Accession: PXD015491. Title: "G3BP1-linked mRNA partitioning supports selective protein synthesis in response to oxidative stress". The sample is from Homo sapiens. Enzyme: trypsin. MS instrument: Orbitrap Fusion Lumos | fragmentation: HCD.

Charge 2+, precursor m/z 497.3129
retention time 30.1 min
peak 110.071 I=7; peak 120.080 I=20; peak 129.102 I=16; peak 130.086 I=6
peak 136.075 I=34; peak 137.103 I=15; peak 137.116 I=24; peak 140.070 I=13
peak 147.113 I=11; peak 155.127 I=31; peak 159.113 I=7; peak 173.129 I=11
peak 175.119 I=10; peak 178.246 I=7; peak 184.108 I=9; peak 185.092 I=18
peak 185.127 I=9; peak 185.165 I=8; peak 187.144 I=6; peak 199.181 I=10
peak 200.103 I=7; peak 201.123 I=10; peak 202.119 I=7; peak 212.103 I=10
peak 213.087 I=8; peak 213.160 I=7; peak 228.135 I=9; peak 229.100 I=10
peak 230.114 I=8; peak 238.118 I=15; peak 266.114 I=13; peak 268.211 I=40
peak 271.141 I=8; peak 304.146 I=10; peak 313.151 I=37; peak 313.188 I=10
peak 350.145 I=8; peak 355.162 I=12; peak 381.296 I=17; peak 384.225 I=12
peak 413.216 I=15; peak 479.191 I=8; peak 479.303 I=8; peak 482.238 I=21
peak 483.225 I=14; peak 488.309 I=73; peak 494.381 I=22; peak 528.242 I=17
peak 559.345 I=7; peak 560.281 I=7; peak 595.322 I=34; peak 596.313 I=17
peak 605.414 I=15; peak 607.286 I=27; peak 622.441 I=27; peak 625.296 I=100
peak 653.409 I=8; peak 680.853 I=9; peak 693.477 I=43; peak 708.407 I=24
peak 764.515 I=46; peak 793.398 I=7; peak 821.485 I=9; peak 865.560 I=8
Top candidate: QTAAQLILK(+8)
Match confidence: secure
PTMs: a heavy SILAC label on K9; Formula: C38[13C]6H80N10[15N]2O13; Calculated mass: 992.6110 Da; Intensity explained: 48%; Bond coverage: 8 of 8; Source protein: Core histone macro-H2A.1 (MACROH2A1, O75367); Protein positions: 321-329; Protein's organism: Homo sapiens; Measured neutral mass: 992.611 Da; Order taken from the database: none
What each peak is: y1-H2O at 137.116, y1 at 155.127, internal-AQ at 200.103, a2 at 202.119, b2-H2O at 212.103, b2-NH3 at 213.087, b2 at 230.114, y2 at 268.211, internal-AAQ at 271.141, internal-AQL at 313.188, b4-NH3 at 355.162, y3 at 381.296, internal-AAQL at 384.225, b5-H2O at 482.238, b5-NH3 at 483.225, parent-H2O^2 at 488.309, y4 at 494.381, b6-H2O at 595.322, y5-NH3 at 605.414, y5 at 622.441, y6 at 693.477, b7-H2O at 708.407, y7 at 764.515, b8-H2O at 821.485, y8 at 865.560